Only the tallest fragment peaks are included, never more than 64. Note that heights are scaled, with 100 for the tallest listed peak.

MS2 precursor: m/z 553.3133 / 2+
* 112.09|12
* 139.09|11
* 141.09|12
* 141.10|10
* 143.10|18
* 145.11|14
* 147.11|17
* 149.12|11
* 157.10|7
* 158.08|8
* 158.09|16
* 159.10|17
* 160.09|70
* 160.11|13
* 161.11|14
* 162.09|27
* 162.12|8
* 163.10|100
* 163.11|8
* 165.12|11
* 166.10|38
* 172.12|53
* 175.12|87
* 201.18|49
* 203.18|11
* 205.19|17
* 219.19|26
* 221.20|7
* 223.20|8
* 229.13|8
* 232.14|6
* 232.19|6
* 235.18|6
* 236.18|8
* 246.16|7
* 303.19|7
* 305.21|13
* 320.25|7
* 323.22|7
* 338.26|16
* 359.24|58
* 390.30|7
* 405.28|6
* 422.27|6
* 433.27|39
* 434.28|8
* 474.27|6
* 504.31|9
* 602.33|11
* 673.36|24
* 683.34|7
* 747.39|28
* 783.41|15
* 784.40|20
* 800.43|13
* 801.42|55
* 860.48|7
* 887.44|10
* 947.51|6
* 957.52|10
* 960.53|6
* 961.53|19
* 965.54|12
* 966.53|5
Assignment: (+304.21)-QAQDLAR [90%]
Modifications: an iTRAQ 8-plex tag on the N-terminus | Explained intensity: 27% | Cleavages seen: 6 of 6
Assigned peaks: [(175.12, "y(1)"), (359.24, "y(3)"), (433.27, "b(1)"), (747.39, "b(4)"), (673.36, "y(6)"), (158.09, "y(1)-NH3"), (112.09, "immonium R-NH3"), (602.33, "y(5)"), (504.31, "b(2)"), (229.13, "y(2)-NH3"), (860.48, "b(5)"), (246.16, "y(2)"), (405.28, "a(1)"), (474.27, "y(4)")]

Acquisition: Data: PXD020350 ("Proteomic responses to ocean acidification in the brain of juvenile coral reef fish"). The sample comes from Acanthochromis polyacanthus. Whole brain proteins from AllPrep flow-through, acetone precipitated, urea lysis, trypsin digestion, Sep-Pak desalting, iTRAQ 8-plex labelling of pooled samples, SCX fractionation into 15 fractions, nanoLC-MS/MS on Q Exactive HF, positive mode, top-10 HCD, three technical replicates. Conditions of this sample: material: whole brain; time: juvenile, 5 weeks old; extract: protein, tryptic peptides, SCX fractionated; mixed channels: control and elevated CO2 (short-term, long-term, inter-generational) for sensitive and tolerant parental phenotypes. The proteins were cleaved with trypsin. Acquisition instrument: Q Exactive HF.